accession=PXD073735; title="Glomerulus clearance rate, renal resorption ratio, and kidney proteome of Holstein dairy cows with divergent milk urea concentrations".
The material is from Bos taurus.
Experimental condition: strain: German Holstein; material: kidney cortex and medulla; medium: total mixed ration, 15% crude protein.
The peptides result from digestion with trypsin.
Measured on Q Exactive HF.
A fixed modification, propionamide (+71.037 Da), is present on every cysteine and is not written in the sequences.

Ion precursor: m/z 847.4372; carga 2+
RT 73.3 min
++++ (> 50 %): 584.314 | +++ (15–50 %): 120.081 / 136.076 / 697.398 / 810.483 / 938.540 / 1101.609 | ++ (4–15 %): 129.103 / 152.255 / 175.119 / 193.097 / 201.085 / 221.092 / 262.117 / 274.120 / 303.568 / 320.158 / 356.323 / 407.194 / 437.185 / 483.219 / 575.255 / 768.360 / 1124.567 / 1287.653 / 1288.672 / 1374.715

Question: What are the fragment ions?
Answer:
175.12 → y1
584.31 → y6
697.40 → y7
810.48 → y8
938.54 → y9
1101.61 → y10
1374.72 → y12
221.09 → b2
320.16 → b3
407.19 → b4
575.26 → b5-H2O
193.10 → a2
274.12 → int SW
437.19 → int SWY
136.08 → immonium Y

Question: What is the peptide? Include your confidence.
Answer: GYVSWYQLIPGSAPR - 99%

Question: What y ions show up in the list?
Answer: y1, y6, y7, y8, y9, y10 and y12.

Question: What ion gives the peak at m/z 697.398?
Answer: m/z 697.398 is labelled y7, which refers to the last 7 residues (IPGSAPR), charge 1+.

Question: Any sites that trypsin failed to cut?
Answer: There are none.

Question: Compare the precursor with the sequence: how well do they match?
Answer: A theoretical m/z of 847.4385 puts the error at -1.5 ppm.